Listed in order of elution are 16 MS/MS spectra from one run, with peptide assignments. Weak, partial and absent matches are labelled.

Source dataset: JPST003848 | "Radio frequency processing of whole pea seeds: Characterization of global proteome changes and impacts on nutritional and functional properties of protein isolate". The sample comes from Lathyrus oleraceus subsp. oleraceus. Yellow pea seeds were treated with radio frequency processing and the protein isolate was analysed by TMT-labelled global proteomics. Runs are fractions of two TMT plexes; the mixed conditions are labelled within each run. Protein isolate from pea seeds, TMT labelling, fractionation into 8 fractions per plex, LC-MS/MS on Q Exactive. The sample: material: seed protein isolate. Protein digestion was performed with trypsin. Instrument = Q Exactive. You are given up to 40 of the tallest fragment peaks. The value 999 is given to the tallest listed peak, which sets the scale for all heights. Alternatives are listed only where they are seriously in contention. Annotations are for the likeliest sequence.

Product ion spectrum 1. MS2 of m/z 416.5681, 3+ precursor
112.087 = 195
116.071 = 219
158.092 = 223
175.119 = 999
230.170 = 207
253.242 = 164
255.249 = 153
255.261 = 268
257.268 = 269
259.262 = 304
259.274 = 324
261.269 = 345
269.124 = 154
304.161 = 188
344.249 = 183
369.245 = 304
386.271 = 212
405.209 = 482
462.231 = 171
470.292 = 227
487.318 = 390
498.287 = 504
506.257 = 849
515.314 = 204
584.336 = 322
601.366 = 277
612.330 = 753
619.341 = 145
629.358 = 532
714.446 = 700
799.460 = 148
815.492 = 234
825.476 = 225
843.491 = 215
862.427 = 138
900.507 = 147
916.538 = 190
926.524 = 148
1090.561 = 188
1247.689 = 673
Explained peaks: 175.119 (y1 +R), 304.161 (y2 +E), 405.209 (y3 +T), 506.257 (y4 +T), 619.341 (y5 +I), 862.427 (y7 +EN), 386.271 (b1 +[TMT6plex]-R), 515.314 (b2 +E), 629.358 (b3 +N), 843.491 (b5 +IT), 158.092 (y1-NH3), 498.287 (b2-NH3), 612.330 (b3-NH3), 825.476 (b5-H2O), 926.524 (b6-H2O), 487.318 (a2), 601.366 (a3), 815.492 (a5), 1247.689 (precursor), 112.087 (immonium R-NH3), 230.170 (whole tag)
Interpretation: [TMT6plex]-RENITTER - 99%
Monoisotopic mass: 1246.6833 Da

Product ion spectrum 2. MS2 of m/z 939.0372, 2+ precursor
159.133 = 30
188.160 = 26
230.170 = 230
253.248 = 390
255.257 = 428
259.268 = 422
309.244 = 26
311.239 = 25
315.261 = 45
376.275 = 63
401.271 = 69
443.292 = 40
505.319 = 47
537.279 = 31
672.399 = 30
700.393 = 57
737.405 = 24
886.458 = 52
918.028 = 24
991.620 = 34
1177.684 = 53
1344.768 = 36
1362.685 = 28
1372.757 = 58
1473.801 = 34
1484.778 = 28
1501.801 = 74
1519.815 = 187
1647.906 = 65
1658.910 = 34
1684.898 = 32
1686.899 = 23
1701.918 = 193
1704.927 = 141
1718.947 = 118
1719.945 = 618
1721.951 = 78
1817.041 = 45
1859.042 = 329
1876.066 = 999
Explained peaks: 376.275 (y1 +K[TMT6plex]), 505.319 (y2 +E), 991.620 (y4 +K[TMT6plex]E), 1177.684 (y6 +GE), 443.292 (b2 +[TMT6plex]-GR), 700.393 (b4 +QE), 886.458 (b6 +GE), 1372.757 (b8 +K[TMT6plex]E), 1501.801 (b9 +E), 1484.778 (b9-NH3), 672.399 (a4), 1344.768 (a8), 1473.801 (a9), 230.170 (whole tag)
Interpretation: [TMT6plex]-GRQEGEK[TMT6plex]EEK[TMT6plex] - 90%
Monoisotopic mass: 1876.0623 Da

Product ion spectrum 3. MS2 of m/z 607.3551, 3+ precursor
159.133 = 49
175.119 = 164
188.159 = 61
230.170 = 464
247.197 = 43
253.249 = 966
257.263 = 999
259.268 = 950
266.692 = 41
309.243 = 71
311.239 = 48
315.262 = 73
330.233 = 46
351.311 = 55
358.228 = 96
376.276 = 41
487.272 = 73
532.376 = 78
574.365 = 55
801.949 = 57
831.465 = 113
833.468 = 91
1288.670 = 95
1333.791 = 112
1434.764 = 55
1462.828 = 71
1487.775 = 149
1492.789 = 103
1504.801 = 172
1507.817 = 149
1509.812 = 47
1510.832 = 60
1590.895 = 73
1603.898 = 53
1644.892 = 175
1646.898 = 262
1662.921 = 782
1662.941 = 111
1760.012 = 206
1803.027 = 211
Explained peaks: 175.119 (y1 +R), 532.376 (y2 +K[TMT6plex]), 266.692 (y2++), 574.365 (y5++ +K[TMT6plex]EE), 1333.791 (y7 +GE), 1462.828 (y8 +E), 358.228 (b1 +[TMT6plex]-Q), 487.272 (b2 +E), 1288.670 (b7), 330.233 (a1), 230.170 (whole tag)
Interpretation: [TMT6plex]-QEGEK[TMT6plex]EEK[TMT6plex]R - 90%
Monoisotopic mass: 1819.0408 Da

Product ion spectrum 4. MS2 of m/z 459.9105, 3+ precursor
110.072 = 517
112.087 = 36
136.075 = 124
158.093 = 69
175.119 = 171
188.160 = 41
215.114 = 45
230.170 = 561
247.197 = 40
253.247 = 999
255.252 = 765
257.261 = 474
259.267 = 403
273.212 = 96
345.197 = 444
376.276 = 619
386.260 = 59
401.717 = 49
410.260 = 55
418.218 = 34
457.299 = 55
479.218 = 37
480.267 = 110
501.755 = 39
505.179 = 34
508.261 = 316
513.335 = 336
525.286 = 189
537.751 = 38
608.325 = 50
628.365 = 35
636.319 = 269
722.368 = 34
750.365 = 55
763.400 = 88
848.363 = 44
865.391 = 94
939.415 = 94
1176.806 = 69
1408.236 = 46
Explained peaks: 376.276 (y1 +K[TMT6plex]), 513.335 (y2 +H), 628.365 (y3 +D), 345.197 (b1 +[TMT6plex]-D), 508.261 (b2 +Y), 636.319 (b3 +Q), 750.365 (b4 +N), 865.391 (b5 +D), 848.363 (b5-NH3), 480.267 (a2), 608.325 (a3), 722.368 (a4), 110.072 (immonium H), 136.075 (immonium Y), 230.170 (whole tag)
Interpretation: [TMT6plex]-DYQNDHK[TMT6plex] - 99%
Monoisotopic mass: 1376.7090 Da | Species: Pisum sativum

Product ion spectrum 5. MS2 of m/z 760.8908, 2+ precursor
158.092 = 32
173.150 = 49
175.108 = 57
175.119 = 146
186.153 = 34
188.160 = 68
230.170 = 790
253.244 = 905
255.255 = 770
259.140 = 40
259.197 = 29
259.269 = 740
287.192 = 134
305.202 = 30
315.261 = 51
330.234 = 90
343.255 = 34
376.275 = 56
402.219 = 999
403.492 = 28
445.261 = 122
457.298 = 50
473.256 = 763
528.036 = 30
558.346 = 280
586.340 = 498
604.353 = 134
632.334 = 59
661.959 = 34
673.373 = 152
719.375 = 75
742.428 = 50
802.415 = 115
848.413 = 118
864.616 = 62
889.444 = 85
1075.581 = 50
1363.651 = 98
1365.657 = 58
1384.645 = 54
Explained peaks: 175.119 (y1 +R), 632.334 (y6), 719.375 (y7 +S), 848.413 (y8 +E), 343.255 (b1 +[TMT6plex]-L), 457.298 (b2 +N), 558.346 (b3 +T), 673.373 (b4 +D), 802.415 (b5 +E), 889.444 (b6 +S), 158.092 (y1-NH3), 259.140 (y2-NH3), 315.261 (a1), 230.170 (whole tag)
Interpretation: [TMT6plex]-LNTDESPSTATR - 99%
Monoisotopic mass: 1519.7681 Da

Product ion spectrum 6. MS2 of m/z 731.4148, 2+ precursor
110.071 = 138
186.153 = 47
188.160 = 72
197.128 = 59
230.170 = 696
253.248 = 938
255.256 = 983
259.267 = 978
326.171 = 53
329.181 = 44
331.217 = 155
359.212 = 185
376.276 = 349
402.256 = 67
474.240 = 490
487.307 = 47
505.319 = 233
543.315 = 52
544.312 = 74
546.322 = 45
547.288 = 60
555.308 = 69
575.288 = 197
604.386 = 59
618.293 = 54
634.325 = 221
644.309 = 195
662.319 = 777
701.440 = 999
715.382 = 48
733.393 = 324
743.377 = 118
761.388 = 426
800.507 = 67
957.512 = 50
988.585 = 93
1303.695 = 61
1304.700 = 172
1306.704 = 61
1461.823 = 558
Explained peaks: 376.276 (y1 +K[TMT6plex]), 505.319 (y2 +E), 604.386 (y3 +V), 701.440 (y4 +P), 800.507 (y5 +V), 988.585 (y7 +TS), 359.212 (b1 +[TMT6plex]-E), 474.240 (b2 +D), 575.288 (b3 +T), 662.319 (b4 +S), 761.388 (b5 +V), 957.512 (b7 +PV), 487.307 (y2-H2O), 644.309 (b4-H2O), 743.377 (b5-H2O), 331.217 (a1), 547.288 (a3), 634.325 (a4), 733.393 (a5), 1461.823 (precursor), 197.128 (int VP), 326.171 (int PVE), 230.170 (whole tag)
Interpretation: [TMT6plex]-EDTSVPVEK[TMT6plex] - 99%
Monoisotopic mass: 1460.8128 Da

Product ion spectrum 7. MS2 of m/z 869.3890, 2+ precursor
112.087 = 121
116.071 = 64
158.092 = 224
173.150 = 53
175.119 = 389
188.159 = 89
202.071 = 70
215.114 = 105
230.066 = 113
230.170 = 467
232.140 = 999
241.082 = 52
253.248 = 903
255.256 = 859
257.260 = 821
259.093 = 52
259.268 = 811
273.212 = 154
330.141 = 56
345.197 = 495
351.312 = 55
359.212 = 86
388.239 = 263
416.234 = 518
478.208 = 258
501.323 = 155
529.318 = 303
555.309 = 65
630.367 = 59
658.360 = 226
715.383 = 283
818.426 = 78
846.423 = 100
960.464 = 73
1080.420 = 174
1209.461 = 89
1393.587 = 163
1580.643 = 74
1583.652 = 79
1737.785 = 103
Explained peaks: 175.119 (y1 +R), 232.140 (y2 +G), 478.208 (y4 +MD), 1080.420 (y10), 1209.461 (y11 +E), 1393.587 (y13 +AI), 345.197 (b1 +[TMT6plex]-D), 416.234 (b2 +A), 529.318 (b3 +I), 658.360 (b4 +E), 715.383 (b5 +G), 846.423 (b6 +M), 960.464 (b7 +N), 158.092 (y1-NH3), 215.114 (y2-NH3), 330.141 (y3-NH3), 388.239 (a2), 501.323 (a3), 630.367 (a4), 818.426 (a6), 112.087 (immonium R-NH3), 230.170 (whole tag)
Interpretation: [TMT6plex]-DAIEGMNGQDMDGR - 99%
Monoisotopic mass: 1736.7661 Da | Species: Pisum sativum

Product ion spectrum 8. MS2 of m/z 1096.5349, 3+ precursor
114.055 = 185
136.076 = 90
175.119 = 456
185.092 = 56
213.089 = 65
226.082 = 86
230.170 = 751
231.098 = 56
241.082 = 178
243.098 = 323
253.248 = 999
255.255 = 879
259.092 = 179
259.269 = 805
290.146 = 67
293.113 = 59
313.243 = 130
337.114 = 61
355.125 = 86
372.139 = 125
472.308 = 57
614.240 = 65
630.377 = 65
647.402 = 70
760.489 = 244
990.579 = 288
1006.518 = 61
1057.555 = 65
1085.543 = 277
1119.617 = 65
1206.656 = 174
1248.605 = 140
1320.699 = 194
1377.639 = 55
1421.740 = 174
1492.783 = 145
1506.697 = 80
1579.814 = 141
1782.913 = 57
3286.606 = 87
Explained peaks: 175.119 (y1 +R), 290.146 (y2 +D), 647.402 (y3 +K[TMT6plex]), 760.489 (y4 +I), 990.579 (y6 +TE), 1119.617 (y7 +E), 1206.656 (y8 +S), 1320.699 (y9 +N), 1421.740 (y10 +T), 1492.783 (y11 +A), 1579.814 (y12 +S), 114.055 (b1 +[Acetyl]-A), 243.098 (b2 +E), 372.139 (b3 +E), 614.240 (b5 +NQ), 1085.543 (b7 +NK[TMT6plex]), 1248.605 (b8 +Y), 1377.639 (b9 +E), 1506.697 (b10 +E), 630.377 (y3-NH3), 1057.555 (a7), 213.089 (int ET-H2O), 231.098 (int ET), 241.082 (int EE-H2O), 259.092 (int EE), 293.113 (int YE), 472.308 (int NK[TMT6plex]), 136.076 (immonium Y), 230.170 (whole tag)
Interpretation: [Acetyl]-AEENQNK[TMT6plex]YEETTSATNSETEIK[TMT6plex]DR - 99%
Monoisotopic mass: 3286.5843 Da

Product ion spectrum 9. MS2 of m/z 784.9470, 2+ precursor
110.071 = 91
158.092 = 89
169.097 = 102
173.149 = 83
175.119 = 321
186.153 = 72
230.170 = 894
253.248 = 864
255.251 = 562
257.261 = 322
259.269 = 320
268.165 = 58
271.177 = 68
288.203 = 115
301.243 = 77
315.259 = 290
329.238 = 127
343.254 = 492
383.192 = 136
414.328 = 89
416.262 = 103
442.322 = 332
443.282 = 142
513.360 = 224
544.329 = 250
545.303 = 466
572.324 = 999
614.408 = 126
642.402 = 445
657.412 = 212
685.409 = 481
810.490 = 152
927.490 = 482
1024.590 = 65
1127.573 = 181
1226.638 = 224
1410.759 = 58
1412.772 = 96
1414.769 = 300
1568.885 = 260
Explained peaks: 175.119 (y1 +R), 288.203 (y2 +I), 416.262 (y3 +Q), 545.303 (y4 +E), 927.490 (y8), 1127.573 (y10 +AE), 1226.638 (y11 +V), 343.254 (b1 +[TMT6plex]-L), 442.322 (b2 +V), 513.360 (b3 +A), 642.402 (b4 +E), 810.490 (b6 +PA), 1024.590 (b8 +VD), 158.092 (y1-NH3), 271.177 (y2-NH3), 315.259 (a1), 414.328 (a2), 614.408 (a4), 1568.885 (precursor), 268.165 (int PAV), 383.192 (int PAVD), 230.170 (whole tag)
Interpretation: [TMT6plex]-LVAEPAVDEQIR - 99%
Monoisotopic mass: 1567.8773 Da | Species: Pisum sativum

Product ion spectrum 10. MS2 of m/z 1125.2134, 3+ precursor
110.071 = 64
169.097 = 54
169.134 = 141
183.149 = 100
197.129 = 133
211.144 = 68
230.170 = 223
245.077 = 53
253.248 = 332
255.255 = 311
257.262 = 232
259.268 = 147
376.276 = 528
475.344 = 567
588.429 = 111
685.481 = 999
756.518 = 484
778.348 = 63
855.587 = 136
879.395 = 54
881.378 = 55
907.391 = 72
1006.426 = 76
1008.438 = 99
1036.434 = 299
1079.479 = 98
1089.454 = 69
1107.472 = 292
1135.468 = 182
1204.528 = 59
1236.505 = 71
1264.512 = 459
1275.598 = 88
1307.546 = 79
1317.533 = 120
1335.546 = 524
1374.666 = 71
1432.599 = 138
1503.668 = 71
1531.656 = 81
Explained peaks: 376.276 (y1 +K[TMT6plex]), 475.344 (y2 +V), 588.429 (y3 +I), 685.481 (y4 +P), 756.518 (y5 +A), 855.587 (y6 +V), 1006.426 (b8), 1135.468 (b9 +E), 1264.512 (b10 +E), 1335.546 (b11 +A), 1432.599 (b12 +P), 1531.656 (b13 +V), 1317.533 (b11-H2O), 1107.472 (a9), 1236.505 (a10), 1307.546 (a11), 1503.668 (a13), 169.097 (int AP), 169.134 (int PV-CO), 183.149 (int PI-CO), 197.129 (int PV), 211.144 (int PI), 245.077 (int DE), 778.348 (int PEHREE), 110.071 (immonium H), 230.170 (whole tag)
Interpretation: [Acetyl]-ADPEHREEEEAPVVGDDEDTGAQVAPIVK[TMT6plex] - 90%
Monoisotopic mass: 3372.6160 Da | Species: Pisum sativum

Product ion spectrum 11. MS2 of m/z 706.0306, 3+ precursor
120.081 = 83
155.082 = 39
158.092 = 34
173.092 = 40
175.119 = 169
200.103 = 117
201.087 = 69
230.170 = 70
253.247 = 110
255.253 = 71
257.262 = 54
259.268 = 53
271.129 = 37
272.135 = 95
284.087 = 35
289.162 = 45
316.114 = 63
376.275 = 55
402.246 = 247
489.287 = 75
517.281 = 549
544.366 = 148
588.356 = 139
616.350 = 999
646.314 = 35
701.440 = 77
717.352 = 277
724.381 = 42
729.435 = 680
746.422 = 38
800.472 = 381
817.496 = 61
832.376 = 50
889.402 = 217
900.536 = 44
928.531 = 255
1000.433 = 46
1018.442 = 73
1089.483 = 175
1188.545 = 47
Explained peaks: 175.119 (y1 +R), 289.162 (y2 +N), 402.246 (y3 +I), 646.314 (y5 +ED), 717.352 (y6 +A), 832.376 (y7 +D), 889.402 (y8 +G), 1018.442 (y9 +E), 1089.483 (y10 +A), 1188.545 (y11 +V), 517.281 (b3 +[TMT6plex]-TGE), 616.350 (b4 +V), 729.435 (b5 +I), 800.472 (b6 +A), 928.531 (b7 +Q), 158.092 (y1-NH3), 272.135 (y2-NH3), 1000.433 (y9-H2O), 489.287 (a3), 588.356 (a4), 701.440 (a5), 900.536 (a7), 173.092 (int AE-CO), 200.103 (int AQ), 201.087 (int AE), 316.114 (int DAE), 230.170 (whole tag)
Interpretation: [TMT6plex]-TGEVIAQVAEGDAEDINR - 98%
Monoisotopic mass: 2115.0647 Da | Species: Pisum sativum

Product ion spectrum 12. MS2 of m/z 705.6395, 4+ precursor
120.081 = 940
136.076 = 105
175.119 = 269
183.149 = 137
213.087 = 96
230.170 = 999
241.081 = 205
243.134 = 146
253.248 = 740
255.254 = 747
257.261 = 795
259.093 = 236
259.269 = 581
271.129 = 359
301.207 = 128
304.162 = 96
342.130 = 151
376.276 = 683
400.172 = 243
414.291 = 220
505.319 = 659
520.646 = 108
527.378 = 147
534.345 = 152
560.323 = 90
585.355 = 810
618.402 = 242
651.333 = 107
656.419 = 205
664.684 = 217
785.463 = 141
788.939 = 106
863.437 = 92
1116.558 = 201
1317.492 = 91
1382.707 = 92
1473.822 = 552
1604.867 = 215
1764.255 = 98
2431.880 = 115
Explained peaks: 376.276 (y1 +K[TMT6plex]), 505.319 (y2 +E), 618.402 (y3 +I), 301.207 (b1 +[TMT6plex]-A), 414.291 (b2 +L), 527.378 (b3 +L), 656.419 (b4 +E), 785.463 (b5 +E), 1116.558 (b8 +ESD), 1473.822 (b9 +K[TMT6plex]), 1604.867 (b10 +M), 560.323 (int SDK[TMT6plex]), 230.170 (whole tag)
Interpretation: [TMT6plex]-ALLEEESDK[TMT6plex]MPIEEEIEK[TMT6plex] - 99%
Monoisotopic mass: 2818.5130 Da | Species: Pisum sativum

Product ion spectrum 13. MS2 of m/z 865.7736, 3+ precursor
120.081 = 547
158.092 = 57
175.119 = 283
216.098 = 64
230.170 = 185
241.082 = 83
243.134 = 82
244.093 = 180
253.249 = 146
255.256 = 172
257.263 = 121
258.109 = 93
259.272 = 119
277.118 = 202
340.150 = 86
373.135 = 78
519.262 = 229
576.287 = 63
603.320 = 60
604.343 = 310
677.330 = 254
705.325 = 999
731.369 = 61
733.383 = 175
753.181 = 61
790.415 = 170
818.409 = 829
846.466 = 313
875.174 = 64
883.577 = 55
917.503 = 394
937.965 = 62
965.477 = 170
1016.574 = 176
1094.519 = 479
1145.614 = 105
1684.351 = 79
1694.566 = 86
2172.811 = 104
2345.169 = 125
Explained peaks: 175.119 (y1 +R), 604.343 (y5), 733.383 (y6 +E), 846.466 (y7 +L), 917.503 (y8 +A), 1016.574 (y9 +V), 1145.614 (y10 +E), 519.262 (b3 +[TMT6plex]-SSD), 576.287 (b4 +G), 705.325 (b5 +E), 818.409 (b6 +I), 965.477 (b7 +F), 1094.519 (b8 +E), 158.092 (y1-NH3), 677.330 (a5), 790.415 (a6), 216.098 (int SQ), 243.134 (int EI), 244.093 (int DQ), 258.109 (int QE), 277.118 (int FE), 373.135 (int DQE), 120.081 (immonium F), 230.170 (whole tag)
Interpretation: [TMT6plex]-SSDGEIFEIDQEVALESQTIR - 99%
Monoisotopic mass: 2594.2914 Da | Species: Pisum sativum

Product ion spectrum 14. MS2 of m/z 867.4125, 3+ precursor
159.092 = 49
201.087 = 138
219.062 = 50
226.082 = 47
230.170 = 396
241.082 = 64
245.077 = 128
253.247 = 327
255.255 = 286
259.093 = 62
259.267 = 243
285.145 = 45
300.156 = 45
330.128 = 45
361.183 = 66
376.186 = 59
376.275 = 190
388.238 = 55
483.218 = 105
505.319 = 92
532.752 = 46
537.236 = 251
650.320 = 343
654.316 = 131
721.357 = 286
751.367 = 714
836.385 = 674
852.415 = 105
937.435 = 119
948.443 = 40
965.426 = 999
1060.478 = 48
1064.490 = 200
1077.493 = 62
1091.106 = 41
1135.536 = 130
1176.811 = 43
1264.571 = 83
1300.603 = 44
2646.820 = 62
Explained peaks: 376.275 (y1 +K[+229.1629]), 505.319 (y2 +E), 654.316 (y3 +C[+45.9877]), 751.367 (y4 +P), 376.186 (y4++), 852.415 (y5 +T), 388.238 (b2 +[+229.1629]-AS), 537.236 (b3 +C[+45.9877]), 650.320 (b4 +L), 721.357 (b5 +A), 836.385 (b6 +D), 965.426 (b7 +E), 1064.490 (b8 +V), 1135.536 (b9 +A), 1264.571 (b10 +E), 948.443 (y6-H2O), 1077.493 (y7-NH3), 937.435 (a7), 1300.603 (precursor++), 201.087 (int AE), 241.082 (int EE-H2O), 245.077 (int DE), 259.093 (int EE), 300.156 (int LAD), 330.128 (int AEE), 230.170 (whole tag)
Interpretation: [+229.1629]-ASC[+45.9877]LADEVAEEIQNTPC[+45.9877]EK[+229.1629] - 90%
Species: Pisum sativum

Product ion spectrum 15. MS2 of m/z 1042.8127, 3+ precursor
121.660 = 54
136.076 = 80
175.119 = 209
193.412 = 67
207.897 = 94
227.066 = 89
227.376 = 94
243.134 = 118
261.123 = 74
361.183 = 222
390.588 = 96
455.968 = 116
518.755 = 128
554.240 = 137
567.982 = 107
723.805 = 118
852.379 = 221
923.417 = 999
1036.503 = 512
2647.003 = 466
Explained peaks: 175.119 (y1 +R), 361.183 (y3 +AD), 852.379 (b6), 923.417 (b7 +A), 1036.503 (b8 +I), 243.134 (int IE), 136.076 (immonium Y)
Interpretation: [+229.1629]-SC[+45.9877]ISEGAIIEDTLLMGADYYETDADR - 60%

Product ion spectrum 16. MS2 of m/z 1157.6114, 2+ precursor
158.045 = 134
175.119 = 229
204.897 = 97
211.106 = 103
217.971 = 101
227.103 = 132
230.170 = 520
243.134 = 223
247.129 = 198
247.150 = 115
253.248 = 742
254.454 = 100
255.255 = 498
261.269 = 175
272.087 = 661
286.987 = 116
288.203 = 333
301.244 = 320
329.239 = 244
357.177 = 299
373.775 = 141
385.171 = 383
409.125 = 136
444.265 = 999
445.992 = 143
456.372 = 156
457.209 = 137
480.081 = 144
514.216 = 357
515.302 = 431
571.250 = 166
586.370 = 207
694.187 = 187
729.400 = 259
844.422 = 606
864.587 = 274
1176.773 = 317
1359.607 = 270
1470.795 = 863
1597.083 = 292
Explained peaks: 175.119 (y1 +R), 288.203 (y2 +L), 1470.795 (y12), 329.239 (b1 +[TMT6plex]-V), 444.265 (b2 +D), 515.302 (b3 +A), 729.400 (b5 +VD), 844.422 (b6 +D), 301.244 (a1), 230.170 (whole tag)
Interpretation: [TMT6plex]-VDAVDDPELLELVEMELR - 90%
Monoisotopic mass: 2313.1977 Da | Species: Pisum sativum